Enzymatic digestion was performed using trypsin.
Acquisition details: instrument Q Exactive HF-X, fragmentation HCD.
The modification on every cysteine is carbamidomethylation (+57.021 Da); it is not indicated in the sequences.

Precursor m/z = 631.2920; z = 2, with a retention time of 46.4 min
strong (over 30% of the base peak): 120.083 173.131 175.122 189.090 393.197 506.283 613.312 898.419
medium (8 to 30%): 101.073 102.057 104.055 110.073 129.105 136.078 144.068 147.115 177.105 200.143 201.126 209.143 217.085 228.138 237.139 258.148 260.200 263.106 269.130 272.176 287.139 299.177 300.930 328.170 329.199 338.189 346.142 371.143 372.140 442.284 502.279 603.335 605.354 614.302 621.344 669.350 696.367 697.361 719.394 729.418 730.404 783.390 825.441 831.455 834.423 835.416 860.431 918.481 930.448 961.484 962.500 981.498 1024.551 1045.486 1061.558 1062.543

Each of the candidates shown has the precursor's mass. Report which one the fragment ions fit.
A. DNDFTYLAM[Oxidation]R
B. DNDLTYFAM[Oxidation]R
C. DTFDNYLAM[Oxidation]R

Final answer: C, DTFDNYLAM[Oxidation]R.

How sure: secure
Explained peaks:
immonium M	104.055
immonium F	120.083
immonium Y	136.078
y1	175.122
a2	189.090
b2	217.085
y3-CH4SO	329.199
b3-H2O	346.142
y3	393.197
y4-CH4SO	442.284
y4	506.283
y5	669.350
y6-CH4SO	719.394
y6	783.390
y7-CH4SO	834.423
y7	898.419
y8-CH4SO	981.498
y8	1045.486